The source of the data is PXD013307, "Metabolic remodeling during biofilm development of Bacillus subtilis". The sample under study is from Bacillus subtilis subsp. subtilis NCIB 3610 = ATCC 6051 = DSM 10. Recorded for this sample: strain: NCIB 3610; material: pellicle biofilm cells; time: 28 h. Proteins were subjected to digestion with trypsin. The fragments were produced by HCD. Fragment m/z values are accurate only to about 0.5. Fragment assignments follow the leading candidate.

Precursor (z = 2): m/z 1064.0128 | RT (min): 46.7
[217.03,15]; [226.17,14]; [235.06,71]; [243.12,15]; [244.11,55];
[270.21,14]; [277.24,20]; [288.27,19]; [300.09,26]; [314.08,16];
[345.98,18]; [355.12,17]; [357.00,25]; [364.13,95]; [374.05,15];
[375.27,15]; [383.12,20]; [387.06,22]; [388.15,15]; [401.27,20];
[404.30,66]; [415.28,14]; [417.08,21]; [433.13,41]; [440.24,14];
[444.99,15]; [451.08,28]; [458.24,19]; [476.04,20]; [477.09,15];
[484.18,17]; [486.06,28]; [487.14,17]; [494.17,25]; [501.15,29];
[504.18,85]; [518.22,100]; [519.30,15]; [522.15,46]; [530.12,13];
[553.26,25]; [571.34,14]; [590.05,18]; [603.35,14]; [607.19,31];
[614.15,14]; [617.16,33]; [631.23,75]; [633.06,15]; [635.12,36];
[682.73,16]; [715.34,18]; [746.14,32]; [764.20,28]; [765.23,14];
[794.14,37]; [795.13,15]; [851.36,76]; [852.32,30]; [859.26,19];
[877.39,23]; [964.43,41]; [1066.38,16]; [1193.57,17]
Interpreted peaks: 244.11 y2 | 404.30 y3 | 518.22 y4 | 631.23 y5 | 851.36 y7 | 964.43 y8 | 1193.57 y10 | 235.06 b2 | 364.13 b3 | 451.08 b4 | 522.15 b5 | 635.12 b6 | 764.20 b7 | 877.39 b8 | 501.15 y4-NH3 | 217.03 b2-H2O | 345.98 b3-H2O | 433.13 b4-H2O | 504.18 b5-H2O | 617.16 b6-H2O | 859.26 b8-H2O | 494.17 a5 | 607.19 a6 | 519.30 y4 iso1 | 765.23 b7 iso1 | 852.32 y7 iso1
Assignment: SM(ox)ESAIEIGQTLGYINC(cam)PK, near certain, 99%
Modified residues: oxidation on M2 and carbamidomethylation on C17; Elemental formula: C90H147N23O32S2; Error: +4.1 ppm; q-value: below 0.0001; Protein: Ribonuclease J1 (rnjA, Q45493); Position in protein: 258-276; Species: Bacillus subtilis; Residues whose order the peaks leave open: S1-M2, Q10-T11, G13-Y14, P18-K19